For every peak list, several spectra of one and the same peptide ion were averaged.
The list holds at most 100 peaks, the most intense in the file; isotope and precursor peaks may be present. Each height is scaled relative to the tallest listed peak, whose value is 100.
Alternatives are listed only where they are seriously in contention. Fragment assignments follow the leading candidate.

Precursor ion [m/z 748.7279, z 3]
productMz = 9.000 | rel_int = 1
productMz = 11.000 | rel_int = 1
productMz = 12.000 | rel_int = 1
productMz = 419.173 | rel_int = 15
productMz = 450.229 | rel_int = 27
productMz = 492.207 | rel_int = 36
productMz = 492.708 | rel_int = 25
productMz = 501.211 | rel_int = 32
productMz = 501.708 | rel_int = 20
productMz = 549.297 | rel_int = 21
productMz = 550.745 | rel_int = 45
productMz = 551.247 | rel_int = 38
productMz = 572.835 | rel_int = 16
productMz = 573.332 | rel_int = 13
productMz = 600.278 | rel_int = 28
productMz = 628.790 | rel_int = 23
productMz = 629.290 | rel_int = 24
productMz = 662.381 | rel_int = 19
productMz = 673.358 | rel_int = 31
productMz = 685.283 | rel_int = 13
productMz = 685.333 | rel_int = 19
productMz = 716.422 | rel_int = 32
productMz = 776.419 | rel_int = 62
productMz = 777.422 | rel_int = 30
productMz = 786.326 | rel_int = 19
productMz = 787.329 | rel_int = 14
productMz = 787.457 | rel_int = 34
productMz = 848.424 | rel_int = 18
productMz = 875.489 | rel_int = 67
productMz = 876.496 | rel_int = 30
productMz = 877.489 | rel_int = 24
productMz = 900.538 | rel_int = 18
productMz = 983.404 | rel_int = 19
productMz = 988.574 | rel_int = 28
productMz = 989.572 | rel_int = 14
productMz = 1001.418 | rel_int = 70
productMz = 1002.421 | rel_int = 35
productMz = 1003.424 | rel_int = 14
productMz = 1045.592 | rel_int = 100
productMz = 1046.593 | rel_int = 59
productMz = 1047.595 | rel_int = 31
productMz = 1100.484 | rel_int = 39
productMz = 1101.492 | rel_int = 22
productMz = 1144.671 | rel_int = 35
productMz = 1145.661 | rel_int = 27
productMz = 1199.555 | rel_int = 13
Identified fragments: y4 = 450.229, y5 = 549.297, y6 = 662.381, y7 = 776.419, y8 = 875.489, y9 = 988.574, y10 = 1045.592, y11 = 1144.671, y11 2+ = 572.835, b6 = 685.283, b7 = 786.326, b9 = 1001.418, b9 2+ = 501.211, b10 = 1100.484, b10 2+ = 550.745, b11 = 1199.555, b11 2+ = 600.278, b12 2+ = 628.790, b13 2+ = 685.333, b16 2+ = 848.424, b9-H2O = 983.404, b9-H2O 2+ = 492.207, b9-H2O 2+ 13C = 492.708, b9 2+ 13C = 501.708, b10 2+ 13C = 551.247, y11 2+ 13C = 573.332, b12 2+ 13C = 629.290, y7 13C = 777.422, b7 13C = 787.329, y8 13C = 876.496, y8 13C2 = 877.489, y9 13C = 989.572, b9 13C = 1002.421, b9 13C2 = 1003.424, y10 13C = 1046.593, y10 13C2 = 1047.595, b10 13C = 1101.492, y11 13C = 1145.661
Candidate: SHPEFSTSQVVGLVNLVATMK
Match confidence: confident, 99%
Next best: none close
Modified residues: none | Elemental formula: C99H162N26O31S | Theoretical neutral mass: 2243.1620 Da | Share of listed intensity explained: 90% | Bonds covered: 11 of 20 | Stretches of unproven order: S1-S6, S8-Q9, A18-K21

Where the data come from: Organism: Zea mays. How were the ions fragmented? By CID.